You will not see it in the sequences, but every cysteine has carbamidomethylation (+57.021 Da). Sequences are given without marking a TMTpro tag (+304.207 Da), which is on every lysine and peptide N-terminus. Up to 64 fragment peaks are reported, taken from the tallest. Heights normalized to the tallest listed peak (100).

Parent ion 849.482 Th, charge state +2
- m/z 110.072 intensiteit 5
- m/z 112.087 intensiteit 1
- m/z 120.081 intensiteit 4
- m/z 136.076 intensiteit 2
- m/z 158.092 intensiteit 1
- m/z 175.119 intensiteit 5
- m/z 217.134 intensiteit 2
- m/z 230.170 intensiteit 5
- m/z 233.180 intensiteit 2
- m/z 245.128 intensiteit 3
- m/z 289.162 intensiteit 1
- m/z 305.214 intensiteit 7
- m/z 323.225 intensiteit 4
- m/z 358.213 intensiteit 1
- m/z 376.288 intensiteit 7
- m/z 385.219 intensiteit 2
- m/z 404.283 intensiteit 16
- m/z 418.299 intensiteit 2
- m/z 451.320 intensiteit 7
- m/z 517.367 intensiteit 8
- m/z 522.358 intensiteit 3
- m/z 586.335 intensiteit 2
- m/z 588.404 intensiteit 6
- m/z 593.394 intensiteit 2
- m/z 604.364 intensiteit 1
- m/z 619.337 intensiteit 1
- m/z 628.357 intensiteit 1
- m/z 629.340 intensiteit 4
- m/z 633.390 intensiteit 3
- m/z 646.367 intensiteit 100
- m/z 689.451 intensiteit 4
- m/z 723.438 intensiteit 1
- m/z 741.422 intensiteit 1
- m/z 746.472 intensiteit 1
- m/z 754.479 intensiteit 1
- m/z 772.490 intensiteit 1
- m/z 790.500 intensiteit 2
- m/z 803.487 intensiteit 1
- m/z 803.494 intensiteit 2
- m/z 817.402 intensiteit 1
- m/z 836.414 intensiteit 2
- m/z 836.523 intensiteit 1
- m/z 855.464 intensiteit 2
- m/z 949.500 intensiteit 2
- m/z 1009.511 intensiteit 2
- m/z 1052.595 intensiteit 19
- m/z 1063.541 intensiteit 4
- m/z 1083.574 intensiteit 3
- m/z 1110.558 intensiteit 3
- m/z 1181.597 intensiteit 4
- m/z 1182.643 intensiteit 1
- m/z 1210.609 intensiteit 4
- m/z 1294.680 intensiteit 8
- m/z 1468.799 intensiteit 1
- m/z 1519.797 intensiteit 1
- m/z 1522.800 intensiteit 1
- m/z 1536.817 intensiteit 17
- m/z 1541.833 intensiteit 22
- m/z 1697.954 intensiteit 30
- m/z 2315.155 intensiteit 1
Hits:
* VLATTFDPFLGGR - 99%
Formula: C73[13C]7H125N17[15N]2O21
Matched intensity: 68%
Cleavages seen: 8 of 12
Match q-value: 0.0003
Protein match: Heat shock 70 kDa protein 4L-like isoform X1 (LOC103063079, A0A9F5J539)
Protein positions: 222-234
Taxon: Python bivittatus
Residues the ladder does not order: F6-D7, P8-L10
Peak annotations: y1 +R (175.12), y3 +GG (289.16), y6 +PFL (646.37), y9 +TFD (1009.51), y10 +T (1110.56), y11 +A (1181.60), y12 +L (1294.68), b1 +V (404.28), b2 +L (517.37), b3 +A (588.40), b4 +T (689.45), b5 +T (790.50), b7 +FD (1052.60), y1-NH3 (158.09), y4-NH3 (385.22), y6-NH3 (629.34), b5-H2O (772.49), a1 (376.29), p (1697.95), internal PF-CO (217.13), internal PF (245.13), internal PFL (358.21), imm. R-NH3 (112.09), imm. F (120.08), cleaved tag (305.21)

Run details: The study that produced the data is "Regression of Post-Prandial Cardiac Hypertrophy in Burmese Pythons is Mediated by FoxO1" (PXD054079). Sampled organism(s): Python bivittatus. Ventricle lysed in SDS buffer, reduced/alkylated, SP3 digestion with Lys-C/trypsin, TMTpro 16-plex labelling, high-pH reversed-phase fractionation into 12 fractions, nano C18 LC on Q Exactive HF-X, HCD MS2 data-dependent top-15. Experimental condition: material: heart ventricle tissue; mixed: pooled feeding timepoints (TMT multiplex). Enzyme used for proteolysis: trypsin. Spectra were acquired on Q Exactive HF-X. Fragments with a clear isotope pattern were recalculated as singly charged ions.